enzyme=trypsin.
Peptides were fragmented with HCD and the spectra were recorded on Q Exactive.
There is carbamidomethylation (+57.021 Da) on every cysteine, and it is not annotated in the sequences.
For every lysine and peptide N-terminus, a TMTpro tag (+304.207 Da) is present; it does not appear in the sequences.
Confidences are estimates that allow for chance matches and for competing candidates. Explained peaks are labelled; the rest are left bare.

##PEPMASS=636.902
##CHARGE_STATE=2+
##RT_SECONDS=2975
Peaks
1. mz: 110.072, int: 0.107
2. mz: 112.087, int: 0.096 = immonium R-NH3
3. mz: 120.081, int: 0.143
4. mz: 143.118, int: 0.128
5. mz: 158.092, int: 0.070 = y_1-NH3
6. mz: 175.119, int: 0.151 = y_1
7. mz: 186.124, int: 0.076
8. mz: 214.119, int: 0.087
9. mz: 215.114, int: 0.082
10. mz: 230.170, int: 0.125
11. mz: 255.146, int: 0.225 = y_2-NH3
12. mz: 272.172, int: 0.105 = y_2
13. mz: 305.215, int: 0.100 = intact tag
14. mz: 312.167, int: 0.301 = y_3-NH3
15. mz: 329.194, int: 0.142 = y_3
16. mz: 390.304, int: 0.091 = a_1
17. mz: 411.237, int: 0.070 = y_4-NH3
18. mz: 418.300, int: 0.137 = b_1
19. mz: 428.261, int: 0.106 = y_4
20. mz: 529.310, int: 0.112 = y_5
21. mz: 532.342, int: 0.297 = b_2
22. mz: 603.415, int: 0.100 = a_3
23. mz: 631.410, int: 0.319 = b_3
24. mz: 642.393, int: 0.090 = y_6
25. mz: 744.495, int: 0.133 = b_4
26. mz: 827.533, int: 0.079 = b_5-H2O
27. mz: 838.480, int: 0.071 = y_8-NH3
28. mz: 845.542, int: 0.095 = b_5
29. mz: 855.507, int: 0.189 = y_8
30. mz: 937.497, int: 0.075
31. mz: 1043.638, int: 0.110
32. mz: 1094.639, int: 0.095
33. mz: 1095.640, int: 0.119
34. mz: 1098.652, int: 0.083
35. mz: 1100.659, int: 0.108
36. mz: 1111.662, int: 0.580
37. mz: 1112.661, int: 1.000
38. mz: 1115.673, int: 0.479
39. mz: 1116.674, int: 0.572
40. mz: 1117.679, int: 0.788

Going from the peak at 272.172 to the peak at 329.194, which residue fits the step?
A difference of 57.022 is observed; it matches glycine (G), residue mass 57.021.

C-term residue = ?
R = arginine.

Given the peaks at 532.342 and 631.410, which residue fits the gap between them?
Taking the difference yields 99.068, in agreement with valine (V), residue mass 99.068.

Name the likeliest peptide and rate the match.
1) LNVITVGPR [99%]

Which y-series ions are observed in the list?
y1, y2, y3, y4, y5, y6 and y8.